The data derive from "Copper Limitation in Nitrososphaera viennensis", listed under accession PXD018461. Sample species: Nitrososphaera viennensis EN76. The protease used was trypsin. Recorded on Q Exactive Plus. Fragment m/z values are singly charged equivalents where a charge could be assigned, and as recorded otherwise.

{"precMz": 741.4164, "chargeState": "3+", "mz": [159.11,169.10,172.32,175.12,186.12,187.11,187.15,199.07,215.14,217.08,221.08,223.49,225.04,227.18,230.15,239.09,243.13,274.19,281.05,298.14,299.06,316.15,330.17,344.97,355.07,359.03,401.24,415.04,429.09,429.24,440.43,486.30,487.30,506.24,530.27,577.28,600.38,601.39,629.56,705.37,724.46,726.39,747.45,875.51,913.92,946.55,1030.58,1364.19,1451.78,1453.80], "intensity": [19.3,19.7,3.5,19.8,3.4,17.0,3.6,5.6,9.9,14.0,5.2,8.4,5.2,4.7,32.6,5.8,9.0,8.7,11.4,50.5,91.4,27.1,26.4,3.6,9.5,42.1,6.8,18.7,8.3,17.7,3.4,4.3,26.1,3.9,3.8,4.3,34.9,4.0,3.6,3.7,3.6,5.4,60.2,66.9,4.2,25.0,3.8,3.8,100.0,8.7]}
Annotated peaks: y1 (175.12); y2 (274.19); y4 (487.30); y5 (600.38); y6 (747.45); y7 (875.51); y8 (946.55); y12 (1451.78); y12^2 (726.39); b2 (187.11); b3 (316.15); b4 (429.24); b2-18 (169.10); b3-18 (298.14); a2 (159.11); a4 (401.24); int. IT-28 (187.15); int. SE-18 (199.07); int. IT (215.14); int. SE (217.08); int. II (227.18); int. TK (230.15); int. EI (243.13); int. SEI (330.17); int. PFNF (506.24); int. PFNFA (577.28)
Possible peptides:
* VSEIITKPFNFAQFLNVVR (99%)
Mods: none
Share of listed intensity explained: 70%
Bond coverage: 11 of 18
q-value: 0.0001
Species: Nitrososphaera viennensis